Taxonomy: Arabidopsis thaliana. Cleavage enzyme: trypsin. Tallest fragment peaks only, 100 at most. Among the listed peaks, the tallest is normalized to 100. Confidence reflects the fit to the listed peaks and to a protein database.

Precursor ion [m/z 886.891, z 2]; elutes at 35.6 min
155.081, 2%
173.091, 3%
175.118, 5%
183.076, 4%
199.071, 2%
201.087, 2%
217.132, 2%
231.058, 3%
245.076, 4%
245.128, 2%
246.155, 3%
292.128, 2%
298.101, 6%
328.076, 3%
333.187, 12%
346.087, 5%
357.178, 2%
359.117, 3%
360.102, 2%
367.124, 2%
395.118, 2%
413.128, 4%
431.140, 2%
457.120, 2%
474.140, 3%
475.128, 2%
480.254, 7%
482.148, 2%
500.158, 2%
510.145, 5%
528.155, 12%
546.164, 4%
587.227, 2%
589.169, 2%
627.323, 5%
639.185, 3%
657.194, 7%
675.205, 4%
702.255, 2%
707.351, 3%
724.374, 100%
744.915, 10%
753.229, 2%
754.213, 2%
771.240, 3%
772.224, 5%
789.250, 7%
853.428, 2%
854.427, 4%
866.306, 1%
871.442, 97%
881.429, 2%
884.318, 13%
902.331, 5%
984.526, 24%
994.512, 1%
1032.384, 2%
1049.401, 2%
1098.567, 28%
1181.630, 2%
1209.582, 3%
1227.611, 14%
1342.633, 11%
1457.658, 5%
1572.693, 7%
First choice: EADDDENIFPFFSAR [0.99]
Elemental formula: C79H109N19O28 | Monoisotopic mass: 1771.7689 Da | Matched intensity: 87% | Observed mass: 1771.767 Da | Stretches of unproven order: E1-A2
Peak identities: 173.091 = a2 | 175.118 = y1 | 183.076 = b2-H2O | 201.087 = b2 | 217.132 = int. FP-CO | 231.058 = int. DD | 245.076 = int. DE | 245.128 = int. FP | 246.155 = y2 | 298.101 = b3-H2O | 333.187 = y3 | 346.087 = int. DDD | 357.178 = int. ENI | 359.117 = int. DEN | 360.102 = int. DDE | 413.128 = b4-H2O | 431.140 = b4 | 475.128 = int. DDDE | 480.254 = y4 | 528.155 = b5-H2O | 546.164 = b5 | 627.323 = y5 | 657.194 = b6-H2O | 675.205 = b6 | 707.351 = y6-NH3 | 724.374 = y6 | 771.240 = b7-H2O | 772.224 = b7-NH3 | 789.250 = b7 | 853.428 = y7-H2O | 871.442 = y7 | 884.318 = b8-H2O | 902.331 = b8 | 984.526 = y8 | 1049.401 = b9 | 1098.567 = y9 | 1227.611 = y10 | 1342.633 = y11 | 1457.658 = y12 | 1572.693 = y13